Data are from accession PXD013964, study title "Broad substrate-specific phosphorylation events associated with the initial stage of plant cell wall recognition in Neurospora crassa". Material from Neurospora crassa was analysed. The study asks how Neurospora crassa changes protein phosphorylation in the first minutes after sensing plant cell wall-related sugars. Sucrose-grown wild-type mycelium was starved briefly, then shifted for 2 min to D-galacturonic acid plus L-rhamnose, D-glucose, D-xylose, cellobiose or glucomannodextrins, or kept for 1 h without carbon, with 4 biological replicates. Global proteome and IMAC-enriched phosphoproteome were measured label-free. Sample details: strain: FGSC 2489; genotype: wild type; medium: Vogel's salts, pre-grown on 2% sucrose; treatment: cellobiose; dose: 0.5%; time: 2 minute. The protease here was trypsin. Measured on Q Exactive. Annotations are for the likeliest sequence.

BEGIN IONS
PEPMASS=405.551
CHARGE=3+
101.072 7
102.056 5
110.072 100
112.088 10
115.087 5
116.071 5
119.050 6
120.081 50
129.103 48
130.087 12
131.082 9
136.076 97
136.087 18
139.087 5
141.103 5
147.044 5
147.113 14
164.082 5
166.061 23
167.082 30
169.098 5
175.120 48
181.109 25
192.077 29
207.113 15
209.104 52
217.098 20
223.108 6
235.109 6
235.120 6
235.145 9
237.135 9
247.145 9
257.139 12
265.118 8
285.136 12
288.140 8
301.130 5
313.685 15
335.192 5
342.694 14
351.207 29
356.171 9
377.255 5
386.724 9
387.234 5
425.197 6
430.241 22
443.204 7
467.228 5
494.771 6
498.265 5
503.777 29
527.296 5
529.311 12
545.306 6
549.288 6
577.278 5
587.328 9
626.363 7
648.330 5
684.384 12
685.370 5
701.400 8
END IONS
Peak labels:
mz,ion
110.072,immonium H
209.104,b2
120.081,immonium F
175.120,y1
351.207,y6²⁺
503.777,y9²⁺
181.109,a2
430.241,y8²⁺
217.098,int(FS-H2O)
207.113,int(FS-CO)
342.694,y6-NH3²⁺
684.384,y6-NH3
285.136,int(HF)
257.139,int(HF-CO)
112.088,immonium R-NH3
356.171,b3
386.724,y7²⁺
587.328,y5-NH3
701.400,y6
443.204,b4
494.771,y9-H2O²⁺
235.109,int(FS)
425.197,b4-H2O
527.296,int(PSSVR)
169.098,int(AP)
141.103,int(AP-CO)
Possible peptides:
  AHFSAPSSVRR | 99%
PTMs: none; Cleavages seen: 5 of 10; From protein: Ribosomal protein L26 (NCU03565, Q1K4V7); Neutral mass: 1213.631 Da; Order not fixed by the main ion series: A1-H2, P6-R10